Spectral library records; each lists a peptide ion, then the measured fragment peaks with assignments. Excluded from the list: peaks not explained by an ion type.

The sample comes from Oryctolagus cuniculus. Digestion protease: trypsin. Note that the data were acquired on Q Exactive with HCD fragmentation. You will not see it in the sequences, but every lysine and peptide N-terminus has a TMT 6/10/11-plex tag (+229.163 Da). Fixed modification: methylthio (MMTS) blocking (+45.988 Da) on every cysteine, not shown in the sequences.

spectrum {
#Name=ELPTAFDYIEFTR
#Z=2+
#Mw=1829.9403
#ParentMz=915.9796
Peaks
[120.08 13] [imm(F)]
[136.08 20] [imm(Y)]
[175.12 31] [y(1)]
[230.17 51] [cleaved tag]
[331.22 34] [a(1)]
[359.21 100] [b(1)]
[423.24 18] [y(3)]
[444.30 15] [a(2)]
[472.30 33] [b(2)]
[532.24 13] [int(PTAFD)]
[741.43 11] [b(5)]
[828.42 23] [y(6)]
[1003.52 23] [b(7)]
[1359.66 18] [y(11)]
[1360.65 23] [y(11) M+1]
}
How sure: 0.99